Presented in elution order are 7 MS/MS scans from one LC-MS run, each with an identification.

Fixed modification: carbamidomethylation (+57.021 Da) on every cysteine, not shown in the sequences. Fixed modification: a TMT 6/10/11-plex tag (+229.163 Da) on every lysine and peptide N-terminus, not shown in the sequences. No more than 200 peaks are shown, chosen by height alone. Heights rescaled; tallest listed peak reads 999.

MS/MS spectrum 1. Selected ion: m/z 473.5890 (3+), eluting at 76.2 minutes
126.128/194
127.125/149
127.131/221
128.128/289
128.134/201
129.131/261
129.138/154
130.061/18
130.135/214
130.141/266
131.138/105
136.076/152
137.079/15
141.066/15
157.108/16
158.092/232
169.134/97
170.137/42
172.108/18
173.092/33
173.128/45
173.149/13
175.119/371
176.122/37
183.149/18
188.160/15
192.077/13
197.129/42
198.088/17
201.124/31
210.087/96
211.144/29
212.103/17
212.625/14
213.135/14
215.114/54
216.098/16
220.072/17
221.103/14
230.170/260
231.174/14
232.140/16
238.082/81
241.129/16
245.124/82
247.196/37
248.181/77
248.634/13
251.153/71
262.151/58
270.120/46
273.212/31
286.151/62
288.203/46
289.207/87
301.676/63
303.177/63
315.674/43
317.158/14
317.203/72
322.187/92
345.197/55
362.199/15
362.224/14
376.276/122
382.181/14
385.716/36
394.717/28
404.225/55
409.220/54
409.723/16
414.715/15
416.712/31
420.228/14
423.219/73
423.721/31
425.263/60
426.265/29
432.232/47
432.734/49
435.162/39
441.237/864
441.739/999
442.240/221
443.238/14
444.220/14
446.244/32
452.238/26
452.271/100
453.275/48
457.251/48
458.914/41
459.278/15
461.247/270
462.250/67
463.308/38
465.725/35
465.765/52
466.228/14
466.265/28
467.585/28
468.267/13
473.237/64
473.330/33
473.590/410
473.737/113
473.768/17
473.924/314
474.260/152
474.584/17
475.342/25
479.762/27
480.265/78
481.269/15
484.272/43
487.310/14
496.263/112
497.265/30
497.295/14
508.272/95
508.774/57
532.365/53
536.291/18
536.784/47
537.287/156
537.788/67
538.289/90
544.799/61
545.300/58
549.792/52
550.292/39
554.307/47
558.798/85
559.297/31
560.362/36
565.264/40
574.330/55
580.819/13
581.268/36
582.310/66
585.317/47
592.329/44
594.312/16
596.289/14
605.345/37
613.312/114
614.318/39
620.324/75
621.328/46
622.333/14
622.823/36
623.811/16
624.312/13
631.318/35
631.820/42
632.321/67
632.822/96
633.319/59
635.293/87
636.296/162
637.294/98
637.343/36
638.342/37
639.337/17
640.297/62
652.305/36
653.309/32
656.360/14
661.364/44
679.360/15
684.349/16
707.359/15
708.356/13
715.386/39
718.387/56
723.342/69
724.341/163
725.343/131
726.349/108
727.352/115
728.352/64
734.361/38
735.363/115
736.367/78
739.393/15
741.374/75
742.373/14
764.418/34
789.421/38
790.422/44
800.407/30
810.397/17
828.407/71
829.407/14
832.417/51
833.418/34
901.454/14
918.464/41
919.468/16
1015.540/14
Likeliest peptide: DREAGSLGTAGR 99%
Calculated monoisotopic mass: 1417.7476 Da
What each peak is: reporter ion (126.128) | reporter ion (127.125) | reporter ion (127.131) | reporter ion (128.128) | reporter ion (128.134) | reporter ion (129.131) | reporter ion (129.138) | reporter ion (130.135) | reporter ion (130.141) | reporter ion (131.138) | y1-H2O (157.108) | y1-NH3 (158.092) | y1 (175.119) | y1 isotope (176.122) | int AGS-H2O (198.088) | y2-NH3 (215.114) | int AGS (216.098) | cleaved tag (230.170) | cleaved tag isotope (231.174) | y2 (232.140) | b2(2+) (251.153) | y3-NH3 (286.151) | y3 (303.177) | b3(2+) (315.674) | a1 (317.203) | b1 (345.197) | y4 (404.225) | b6(2+) (423.219) | b6(2+) isotope (423.721) | y5-H2O (443.238) | y5-NH3 (444.220) | y5 (461.247) | y5 isotope (462.250) | prec-H2O(3+) (467.585) | prec(3+) (473.590) | prec(3+) isotope (473.924) | prec(3+) 2nd isotope (474.260) | b7(2+) (479.762) | b2-NH3 (484.272) | b8(2+) (508.272) | b8(2+) isotope (508.774) | b9-H2O(2+) (549.792) | b9-H2O(2+) isotope (550.292) | b9(2+) (558.798) | b9(2+) isotope (559.297) | y6 (574.330) | b10(2+) (594.312) | b3-NH3 (613.312) | b3-NH3 isotope (614.318) | b11(2+) (622.823) | y7 (661.364) | b4-NH3 (684.349) | y8 (718.387) | b5-NH3 (741.374) | b5-NH3 isotope (742.373) | y9 (789.421) | b6-NH3 (828.407) | b6-NH3 isotope (829.407) | y10 (918.464) | y10 isotope (919.468) | b8 (1015.540)

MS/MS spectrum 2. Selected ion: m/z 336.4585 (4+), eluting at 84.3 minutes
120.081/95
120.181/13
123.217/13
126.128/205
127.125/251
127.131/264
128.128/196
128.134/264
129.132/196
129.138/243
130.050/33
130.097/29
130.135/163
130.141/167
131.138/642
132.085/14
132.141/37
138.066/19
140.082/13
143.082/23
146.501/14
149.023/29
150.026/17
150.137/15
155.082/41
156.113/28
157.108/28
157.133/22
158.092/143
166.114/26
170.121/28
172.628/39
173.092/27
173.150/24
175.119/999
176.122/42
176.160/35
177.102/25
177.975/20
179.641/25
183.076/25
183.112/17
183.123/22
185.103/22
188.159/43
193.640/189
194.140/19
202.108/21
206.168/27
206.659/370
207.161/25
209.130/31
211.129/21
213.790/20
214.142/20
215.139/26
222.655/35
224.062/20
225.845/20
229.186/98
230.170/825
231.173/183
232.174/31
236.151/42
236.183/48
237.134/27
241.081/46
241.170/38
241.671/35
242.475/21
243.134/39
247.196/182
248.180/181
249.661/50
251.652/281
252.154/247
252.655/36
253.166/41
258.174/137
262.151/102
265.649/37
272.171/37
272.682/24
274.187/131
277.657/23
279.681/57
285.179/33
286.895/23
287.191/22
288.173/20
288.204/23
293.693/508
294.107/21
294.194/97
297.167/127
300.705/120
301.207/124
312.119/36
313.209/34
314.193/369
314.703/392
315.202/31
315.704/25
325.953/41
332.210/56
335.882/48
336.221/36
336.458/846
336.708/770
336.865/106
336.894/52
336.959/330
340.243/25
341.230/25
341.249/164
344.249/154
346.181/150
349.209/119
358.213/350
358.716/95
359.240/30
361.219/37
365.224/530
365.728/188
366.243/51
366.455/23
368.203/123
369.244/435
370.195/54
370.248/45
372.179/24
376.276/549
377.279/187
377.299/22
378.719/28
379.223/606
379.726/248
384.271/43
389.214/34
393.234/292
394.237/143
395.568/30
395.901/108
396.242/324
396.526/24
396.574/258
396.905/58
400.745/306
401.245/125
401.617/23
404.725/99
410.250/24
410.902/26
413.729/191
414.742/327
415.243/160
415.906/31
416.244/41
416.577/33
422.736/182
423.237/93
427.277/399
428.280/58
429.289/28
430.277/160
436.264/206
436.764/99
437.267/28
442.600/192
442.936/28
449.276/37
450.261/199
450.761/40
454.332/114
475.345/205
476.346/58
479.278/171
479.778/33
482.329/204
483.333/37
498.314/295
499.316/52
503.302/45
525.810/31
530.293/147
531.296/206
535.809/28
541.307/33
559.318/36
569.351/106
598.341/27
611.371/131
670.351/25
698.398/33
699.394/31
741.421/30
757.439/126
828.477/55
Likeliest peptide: RLEEAALRR 99%
Calculated monoisotopic mass: 1341.8044 Da
What each peak is: reporter ion (126.128) | reporter ion (127.125) | reporter ion (127.131) | reporter ion (128.128) | reporter ion (128.134) | reporter ion (129.132) | reporter ion (129.138) | reporter ion (130.135) | reporter ion (130.141) | reporter ion (131.138) | reporter ion isotope (132.141) | int AA (143.082) | y1-H2O (157.108) | y1-NH3 (158.092) | y2(2+) (166.114) | y1 (175.119) | y1 isotope (176.122) | b1(2+) (193.640) | b1(2+) isotope (194.140) | y3-NH3(2+) (214.142) | int LE-CO (215.139) | y3(2+) (222.655) | cleaved tag (230.170) | cleaved tag isotope (231.173) | cleaved tag 2nd isotope (232.174) | int LE (243.134) | y4-NH3(2+) (249.661) | y4(2+) (258.174) | y5-NH3(2+) (285.179) | y5(2+) (293.693) | y5(2+) isotope (294.194) | y2-H2O (313.209) | y2-NH3 (314.193) | b3(2+) (314.703) | b3(2+) isotope (315.202) | b3(2+) 2nd isotope (315.704) | prec(4+) (336.458) | prec(4+) isotope (336.708) | prec(4+) 2nd isotope (336.959) | int ALR (341.230) | y6-H2O(2+) (349.209) | y6(2+) (358.213) | y6(2+) isotope (358.716) | int LEE (372.179) | b4(2+) (379.223) | b4(2+) isotope (379.726) | y7-H2O(2+) (413.729) | b5(2+) (414.742) | b5(2+) isotope (415.243) | y7(2+) (422.736) | y7(2+) isotope (423.237) | y3-NH3 (427.277) | y3-NH3 isotope (428.280) | b6(2+) (450.261) | b6(2+) isotope (450.761) | y8(2+) (479.278) | y8(2+) isotope (479.778) | b2-NH3 (482.329) | b2-NH3 isotope (483.333) | y4-NH3 (498.314) | y4-NH3 isotope (499.316) | y5-NH3 (569.351) | b3-NH3 (611.371) | y6-NH3 (698.398) | b4 (757.439) | b5 (828.477)

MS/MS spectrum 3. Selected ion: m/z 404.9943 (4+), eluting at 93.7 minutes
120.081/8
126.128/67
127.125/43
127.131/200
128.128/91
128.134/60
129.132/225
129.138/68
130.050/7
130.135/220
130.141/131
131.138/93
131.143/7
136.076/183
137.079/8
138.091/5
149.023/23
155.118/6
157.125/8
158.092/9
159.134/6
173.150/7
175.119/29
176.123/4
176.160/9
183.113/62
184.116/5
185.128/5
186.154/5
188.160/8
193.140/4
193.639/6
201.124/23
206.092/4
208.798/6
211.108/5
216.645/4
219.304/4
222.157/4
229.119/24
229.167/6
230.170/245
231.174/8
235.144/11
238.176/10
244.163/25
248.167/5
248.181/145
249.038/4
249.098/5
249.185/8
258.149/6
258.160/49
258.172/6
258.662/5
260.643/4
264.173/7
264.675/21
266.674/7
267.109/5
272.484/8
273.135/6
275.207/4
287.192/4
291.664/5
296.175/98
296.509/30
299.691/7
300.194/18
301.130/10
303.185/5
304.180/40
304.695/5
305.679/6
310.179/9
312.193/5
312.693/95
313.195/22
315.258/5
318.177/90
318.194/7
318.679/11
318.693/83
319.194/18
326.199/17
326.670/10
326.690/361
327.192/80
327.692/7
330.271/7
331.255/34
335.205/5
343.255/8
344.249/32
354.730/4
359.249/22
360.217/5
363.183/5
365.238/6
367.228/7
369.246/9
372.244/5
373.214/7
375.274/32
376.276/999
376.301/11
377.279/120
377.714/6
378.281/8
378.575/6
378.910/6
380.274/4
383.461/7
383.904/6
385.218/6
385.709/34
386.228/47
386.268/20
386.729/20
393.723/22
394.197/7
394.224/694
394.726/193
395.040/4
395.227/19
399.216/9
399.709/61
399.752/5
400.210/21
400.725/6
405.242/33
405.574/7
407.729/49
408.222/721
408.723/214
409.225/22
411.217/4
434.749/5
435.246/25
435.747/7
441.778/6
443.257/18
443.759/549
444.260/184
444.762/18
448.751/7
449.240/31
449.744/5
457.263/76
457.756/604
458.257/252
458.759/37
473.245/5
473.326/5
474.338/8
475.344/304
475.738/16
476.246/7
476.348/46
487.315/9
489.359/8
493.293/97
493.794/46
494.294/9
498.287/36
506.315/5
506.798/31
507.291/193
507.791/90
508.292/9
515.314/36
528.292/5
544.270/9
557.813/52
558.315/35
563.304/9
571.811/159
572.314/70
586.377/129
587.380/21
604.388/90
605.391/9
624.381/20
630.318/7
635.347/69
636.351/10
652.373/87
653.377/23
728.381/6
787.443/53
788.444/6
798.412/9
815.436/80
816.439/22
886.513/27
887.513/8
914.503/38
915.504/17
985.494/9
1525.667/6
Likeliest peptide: REHYVVEVK 99%
Calculated monoisotopic mass: 1615.9452 Da
What each peak is: reporter ion (126.128) | reporter ion (127.125) | reporter ion (127.131) | reporter ion (128.128) | reporter ion (128.134) | reporter ion (129.132) | reporter ion (129.138) | reporter ion (130.135) | reporter ion (130.141) | reporter ion (131.138) | reporter ion (131.143) | imm. Y (136.076) | imm. Y isotope (137.079) | b1(2+) (193.639) | int VE-CO (201.124) | int VE-H2O (211.108) | int VE (229.119) | cleaved tag (230.170) | cleaved tag isotope (231.174) | y2(2+) (238.176) | int EH-H2O (249.098) | b2(2+) (258.160) | b2(2+) isotope (258.662) | int EH (267.109) | b4(3+) (272.484) | int HY-CO (273.135) | int HY (301.130) | b3-NH3(2+) (318.177) | b3-NH3(2+) isotope (318.679) | b3(2+) (326.690) | b3(2+) isotope (327.192) | b3(2+) 2nd isotope (327.692) | y1-NH3 (359.249) | y1 (376.276) | y1 isotope (377.279) | y1 2nd isotope (378.281) | b1 (386.268) | b4-H2O(2+) (399.216) | b4-NH3(2+) (399.709) | b4-NH3(2+) isotope (400.210) | b4(2+) (408.222) | b4(2+) isotope (408.723) | b4(2+) 2nd isotope (409.225) | b5-H2O(2+) (448.751) | b5-NH3(2+) (449.240) | b5-NH3(2+) isotope (449.744) | b5(2+) (457.756) | b5(2+) isotope (458.257) | b5(2+) 2nd isotope (458.759) | y2 (475.344) | y2 isotope (476.348) | a2 (487.315) | b2-NH3 (498.287) | b6(2+) (507.291) | b6(2+) isotope (507.791) | b6(2+) 2nd isotope (508.292) | b2 (515.314) | b7(2+) (571.811) | b7(2+) isotope (572.314) | y3-H2O (586.377) | y3-H2O isotope (587.380) | y3 (604.388) | y3 isotope (605.391) | a3 (624.381) | b3-NH3 (635.347) | b3-NH3 isotope (636.351) | b3 (652.373) | b3 isotope (653.377) | a4 (787.443) | a4 isotope (788.444) | b4-NH3 (798.412) | b4 (815.436) | b4 isotope (816.439) | a5 (886.513) | a5 isotope (887.513) | b5 (914.503) | b5 isotope (915.504)

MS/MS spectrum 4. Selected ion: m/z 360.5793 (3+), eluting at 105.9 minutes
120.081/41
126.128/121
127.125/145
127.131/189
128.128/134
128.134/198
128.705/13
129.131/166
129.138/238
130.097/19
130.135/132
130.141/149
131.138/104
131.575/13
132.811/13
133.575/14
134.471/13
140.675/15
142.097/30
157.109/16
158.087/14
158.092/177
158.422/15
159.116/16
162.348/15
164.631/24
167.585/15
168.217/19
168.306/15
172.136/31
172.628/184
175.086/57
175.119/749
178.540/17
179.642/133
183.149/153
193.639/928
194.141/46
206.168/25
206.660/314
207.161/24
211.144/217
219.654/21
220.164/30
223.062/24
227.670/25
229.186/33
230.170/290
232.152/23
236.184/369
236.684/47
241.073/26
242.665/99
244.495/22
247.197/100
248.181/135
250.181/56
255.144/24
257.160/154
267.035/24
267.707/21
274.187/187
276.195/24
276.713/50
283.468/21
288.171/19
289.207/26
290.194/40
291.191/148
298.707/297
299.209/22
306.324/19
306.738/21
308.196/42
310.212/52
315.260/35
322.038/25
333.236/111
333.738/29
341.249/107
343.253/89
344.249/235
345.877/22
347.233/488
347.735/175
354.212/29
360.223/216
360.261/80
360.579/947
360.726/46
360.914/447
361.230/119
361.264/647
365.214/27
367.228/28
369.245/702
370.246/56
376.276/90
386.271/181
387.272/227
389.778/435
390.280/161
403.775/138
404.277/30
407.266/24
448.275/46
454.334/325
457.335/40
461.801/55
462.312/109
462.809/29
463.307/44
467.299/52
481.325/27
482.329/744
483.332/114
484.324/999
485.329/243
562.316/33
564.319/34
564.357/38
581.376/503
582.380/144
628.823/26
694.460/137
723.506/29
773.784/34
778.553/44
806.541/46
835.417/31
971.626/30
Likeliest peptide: RLPPIVR 85% or RIPPLVR 10%
Mass alone cannot separate the I and L versions.
Calculated monoisotopic mass: 1078.7178 Da
What each peak is, taking the likeliest candidate: reporter ion (126.128) | reporter ion (127.125) | reporter ion (127.131) | reporter ion (128.128) | reporter ion (128.134) | reporter ion (129.131) | reporter ion (129.138) | reporter ion (130.135) | reporter ion (130.141) | reporter ion (131.138) | y1-H2O (157.109) | y1-NH3 (158.092) | y1 (175.119) | int LP-CO (183.149) | b1(2+) (193.639) | b1(2+) isotope (194.141) | int LP (211.144) | cleaved tag (230.170) | y4(2+) (242.665) | b2(2+) (250.181) | y2-NH3 (257.160) | y2 (274.187) | b3-NH3(2+) (290.194) | y5(2+) (291.191) | b3(2+) (298.707) | b3(2+) isotope (299.209) | int LPP (308.196) | int PIV (310.212) | b4(2+) (347.233) | b4(2+) isotope (347.735) | prec(3+) (360.579) | prec(3+) isotope (360.914) | b1 (386.271) | y3 (387.272) | b5(2+) (403.775) | b5(2+) isotope (404.277) | int PPIV (407.266) | y4-NH3 (467.299) | b2-NH3 (482.329) | b2-NH3 isotope (483.332) | y4 (484.324) | y4 isotope (485.329) | y5 (581.376) | y5 isotope (582.380) | y6 (694.460) | a5 (778.553) | b5 (806.541)

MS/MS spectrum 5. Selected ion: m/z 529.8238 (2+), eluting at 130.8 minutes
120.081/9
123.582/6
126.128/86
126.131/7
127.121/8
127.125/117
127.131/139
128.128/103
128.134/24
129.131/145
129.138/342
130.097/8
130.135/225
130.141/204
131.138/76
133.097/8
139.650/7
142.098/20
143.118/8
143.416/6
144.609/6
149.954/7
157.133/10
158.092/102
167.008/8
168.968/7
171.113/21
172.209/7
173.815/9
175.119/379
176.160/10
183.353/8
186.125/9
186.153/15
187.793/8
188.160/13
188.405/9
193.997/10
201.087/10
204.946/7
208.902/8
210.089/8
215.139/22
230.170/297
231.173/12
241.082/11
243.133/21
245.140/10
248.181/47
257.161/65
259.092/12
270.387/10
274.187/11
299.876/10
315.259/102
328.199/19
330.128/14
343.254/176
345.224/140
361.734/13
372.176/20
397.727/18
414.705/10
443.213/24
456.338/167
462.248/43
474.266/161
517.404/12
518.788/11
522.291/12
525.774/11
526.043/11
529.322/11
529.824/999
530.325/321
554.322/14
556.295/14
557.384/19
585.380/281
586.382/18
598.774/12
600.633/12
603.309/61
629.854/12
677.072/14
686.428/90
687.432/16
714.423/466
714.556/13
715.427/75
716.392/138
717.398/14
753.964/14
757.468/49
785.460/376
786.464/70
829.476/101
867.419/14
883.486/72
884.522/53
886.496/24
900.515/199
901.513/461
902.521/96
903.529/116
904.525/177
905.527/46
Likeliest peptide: LLEEAVR 99%
Calculated monoisotopic mass: 1057.6334 Da
What each peak is: reporter ion (126.128) | reporter ion (126.131) | reporter ion (127.121) | reporter ion (127.125) | reporter ion (127.131) | reporter ion (128.128) | reporter ion (128.134) | reporter ion (129.131) | reporter ion (129.138) | reporter ion (130.135) | reporter ion (130.141) | reporter ion (131.138) | int AV-CO (143.118) | y1-NH3 (158.092) | int AV (171.113) | y1 (175.119) | int EA (201.087) | int LE-CO (215.139) | cleaved tag (230.170) | cleaved tag isotope (231.173) | int EE-H2O (241.082) | int LE (243.133) | y2-NH3 (257.161) | int EE (259.092) | y2 (274.187) | a1 (315.259) | y3-NH3 (328.199) | int EEA (330.128) | b1 (343.254) | y3 (345.224) | int LEE (372.176) | int LEEA (443.213) | b2 (456.338) | y4 (474.266) | prec(2+) (529.824) | prec(2+) isotope (530.325) | a3 (557.384) | b3 (585.380) | b3 isotope (586.382) | y5 (603.309) | a4 (686.428) | a4 isotope (687.432) | b4 (714.423) | b4 isotope (715.427) | y6 (716.392) | y6 isotope (717.398) | a5 (757.468) | b5 (785.460) | b5 isotope (786.464) | b6 (884.522)

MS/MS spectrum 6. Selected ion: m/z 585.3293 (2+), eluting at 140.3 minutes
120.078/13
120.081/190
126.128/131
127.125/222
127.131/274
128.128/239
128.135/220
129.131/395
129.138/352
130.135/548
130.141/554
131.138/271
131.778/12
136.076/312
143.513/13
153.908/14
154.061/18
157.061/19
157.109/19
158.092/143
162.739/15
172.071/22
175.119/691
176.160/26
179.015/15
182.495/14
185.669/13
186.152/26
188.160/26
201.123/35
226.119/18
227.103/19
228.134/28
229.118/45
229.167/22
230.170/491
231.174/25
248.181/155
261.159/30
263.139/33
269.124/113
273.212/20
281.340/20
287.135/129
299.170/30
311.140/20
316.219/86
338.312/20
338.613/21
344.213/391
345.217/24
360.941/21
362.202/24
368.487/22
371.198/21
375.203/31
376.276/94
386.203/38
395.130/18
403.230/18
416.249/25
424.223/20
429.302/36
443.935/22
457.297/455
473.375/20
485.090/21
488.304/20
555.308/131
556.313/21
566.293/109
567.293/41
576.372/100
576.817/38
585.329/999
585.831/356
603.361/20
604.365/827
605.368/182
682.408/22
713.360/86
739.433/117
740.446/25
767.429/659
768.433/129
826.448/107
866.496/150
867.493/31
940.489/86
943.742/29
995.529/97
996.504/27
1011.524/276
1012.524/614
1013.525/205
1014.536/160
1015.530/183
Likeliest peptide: NLFYVER 99%
Calculated monoisotopic mass: 1168.6443 Da
What each peak is: imm. F (120.081) | reporter ion (126.128) | reporter ion (127.125) | reporter ion (127.131) | reporter ion (128.128) | reporter ion (128.135) | reporter ion (129.131) | reporter ion (129.138) | reporter ion (130.135) | reporter ion (130.141) | reporter ion (131.138) | imm. Y (136.076) | y1-H2O (157.109) | y1-NH3 (158.092) | y1 (175.119) | int VE-CO (201.123) | int VE (229.118) | cleaved tag (230.170) | cleaved tag isotope (231.174) | int LF (261.159) | int YV (263.139) | y2-NH3 (287.135) | int FY (311.140) | a1 (316.219) | b1 (344.213) | b1 isotope (345.217) | y3-NH3 (386.203) | y3 (403.230) | int LFY (424.223) | a2 (429.302) | b2 (457.297) | y4 (566.293) | y4 isotope (567.293) | a3 (576.372) | prec-NH3(2+) (576.817) | prec(2+) (585.329) | prec(2+) isotope (585.831) | b3 (604.365) | b3 isotope (605.368) | y5 (713.360) | a4 (739.433) | b4 (767.429) | b4 isotope (768.433) | y6 (826.448) | b5 (866.496) | b5 isotope (867.493)

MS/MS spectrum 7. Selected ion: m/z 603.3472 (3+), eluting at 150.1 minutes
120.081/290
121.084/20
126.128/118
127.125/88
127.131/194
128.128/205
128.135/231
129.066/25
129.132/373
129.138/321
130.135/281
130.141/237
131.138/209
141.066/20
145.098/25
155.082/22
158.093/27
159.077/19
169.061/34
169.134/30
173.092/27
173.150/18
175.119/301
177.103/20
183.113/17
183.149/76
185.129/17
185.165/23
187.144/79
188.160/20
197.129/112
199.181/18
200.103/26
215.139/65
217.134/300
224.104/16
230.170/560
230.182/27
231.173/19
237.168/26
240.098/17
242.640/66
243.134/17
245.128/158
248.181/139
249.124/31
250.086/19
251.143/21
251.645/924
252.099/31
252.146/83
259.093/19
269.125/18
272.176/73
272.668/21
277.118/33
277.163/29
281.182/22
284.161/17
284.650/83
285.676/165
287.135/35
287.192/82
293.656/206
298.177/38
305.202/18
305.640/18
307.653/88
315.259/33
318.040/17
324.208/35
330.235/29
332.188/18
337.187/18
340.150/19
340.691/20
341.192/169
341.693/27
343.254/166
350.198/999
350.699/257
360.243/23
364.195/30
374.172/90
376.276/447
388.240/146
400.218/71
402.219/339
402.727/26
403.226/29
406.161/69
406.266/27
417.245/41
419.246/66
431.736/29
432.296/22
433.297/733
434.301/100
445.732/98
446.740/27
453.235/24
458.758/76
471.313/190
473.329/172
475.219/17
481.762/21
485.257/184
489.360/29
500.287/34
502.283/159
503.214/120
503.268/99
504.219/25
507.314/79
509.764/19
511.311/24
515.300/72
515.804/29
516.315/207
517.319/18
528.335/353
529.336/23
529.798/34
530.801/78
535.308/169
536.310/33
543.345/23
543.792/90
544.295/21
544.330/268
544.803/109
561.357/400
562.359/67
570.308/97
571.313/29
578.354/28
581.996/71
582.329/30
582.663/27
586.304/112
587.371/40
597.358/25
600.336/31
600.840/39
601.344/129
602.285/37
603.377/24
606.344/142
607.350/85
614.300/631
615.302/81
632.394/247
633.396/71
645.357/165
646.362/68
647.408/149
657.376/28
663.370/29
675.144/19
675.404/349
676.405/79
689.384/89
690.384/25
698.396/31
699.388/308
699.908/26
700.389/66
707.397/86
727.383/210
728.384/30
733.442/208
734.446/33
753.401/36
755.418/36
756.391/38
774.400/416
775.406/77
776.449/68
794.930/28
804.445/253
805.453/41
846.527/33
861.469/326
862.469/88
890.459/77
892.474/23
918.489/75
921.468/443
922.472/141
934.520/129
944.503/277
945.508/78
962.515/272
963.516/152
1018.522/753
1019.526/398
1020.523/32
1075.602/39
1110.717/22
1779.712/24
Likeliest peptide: LQGFEGTLTAQGK 99%
Calculated monoisotopic mass: 1807.0245 Da
What each peak is: imm. F (120.081) | imm. F isotope (121.084) | reporter ion (126.128) | reporter ion (127.125) | reporter ion (127.131) | reporter ion (128.128) | reporter ion (128.135) | reporter ion (129.132) | reporter ion (129.138) | reporter ion (130.135) | reporter ion (130.141) | reporter ion (131.138) | cleaved tag (230.170) | cleaved tag isotope (231.173) | y3-NH3(2+) (272.668) | y3(2+) (281.182) | a1 (315.259) | b1 (343.254) | y1 (376.276) | y2 (433.297) | y2 isotope (434.301) | b2 (471.313) | b3-NH3 (511.311) | b3 (528.335) | b3 isotope (529.336) | y3-H2O (543.345) | y3-NH3 (544.330) | y3 (561.357) | y3 isotope (562.359) | y4 (632.394) | y4 isotope (633.396) | a4 (647.408) | b4 (675.404) | b4 isotope (676.405) | y5 (733.442) | y5 isotope (734.446) | a5 (776.449) | b5 (804.445) | b5 isotope (805.453) | y6 (846.527) | b6 (861.469) | b6 isotope (862.469) | a7 (934.520) | b7-H2O (944.503) | b7-H2O isotope (945.508) | b7 (962.515) | b7 isotope (963.516) | b8 (1075.602)

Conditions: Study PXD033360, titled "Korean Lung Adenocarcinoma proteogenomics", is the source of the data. The sample is from Homo sapiens. Sample conditions: material: lung tissue; clinical group: never-smoker lung adenocarcinoma without EGFR or ALK alteration; extract: tryptic peptides, high-pH reversed-phase fraction, global proteome; fraction: 12. Cleaved with trypsin. Mass spectrometer: Q Exactive. Fragmentation method: HCD.